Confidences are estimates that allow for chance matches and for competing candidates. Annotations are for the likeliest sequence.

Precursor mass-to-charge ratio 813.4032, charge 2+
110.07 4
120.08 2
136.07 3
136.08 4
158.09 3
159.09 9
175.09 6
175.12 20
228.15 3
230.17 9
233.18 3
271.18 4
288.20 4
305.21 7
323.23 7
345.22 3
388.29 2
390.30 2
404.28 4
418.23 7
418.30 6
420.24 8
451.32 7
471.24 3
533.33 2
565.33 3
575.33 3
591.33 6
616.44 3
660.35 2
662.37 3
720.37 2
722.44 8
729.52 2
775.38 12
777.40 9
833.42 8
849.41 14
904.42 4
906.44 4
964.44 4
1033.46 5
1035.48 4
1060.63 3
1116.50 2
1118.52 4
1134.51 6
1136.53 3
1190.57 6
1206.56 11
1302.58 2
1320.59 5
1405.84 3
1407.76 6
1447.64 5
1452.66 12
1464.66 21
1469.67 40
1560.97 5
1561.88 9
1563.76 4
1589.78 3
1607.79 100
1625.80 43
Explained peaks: y1 +R 175.12; y2 +I 288.20; y4 +TW[Oxidation] 591.33; y5 +E 720.37; y6 +E 849.41; y7 +D 964.44; y9 +IE 1206.56; b1 +[TMTpro]-D 420.24; b2 +I 533.33; b3 +E 662.37; b4 +D 777.40; b5 +E 906.44; b6 +E 1035.48; b7 +T 1136.53; y1-NH3 158.09; y2-NH3 271.18; b7-H2O 1118.52; b8-H2O 1320.59; precursor 1625.80; imm(W) 159.09; tag ion 305.21
Peptide candidates:
1) [TMTpro]-DIEDEETW[Oxidation]IR 0.90
Modifications: a TMTpro tag on the N-terminus and oxidation on W8 | Calculated mass: 1624.7905 Da | Explained intensity: 32% | Backbone bonds with an ion: 9 of 9 | From protein: Spectrin alpha chain, non-erythrocytic 1 (SPTAN1, A0A9F2WB58) | Protein's organism: Python bivittatus | Neutral mass: 1624.792 Da

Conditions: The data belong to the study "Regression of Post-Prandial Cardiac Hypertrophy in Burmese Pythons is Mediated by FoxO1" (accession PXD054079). The specimen is from Python bivittatus. Recorded for this sample: material: heart ventricle tissue; mixed: pooled feeding timepoints (TMT multiplex). The enzyme used for digestion was trypsin. Run on Q Exactive HF-X. Multiply charged fragments may be listed at their singly charged m/z, since the data were charge-deconvoluted.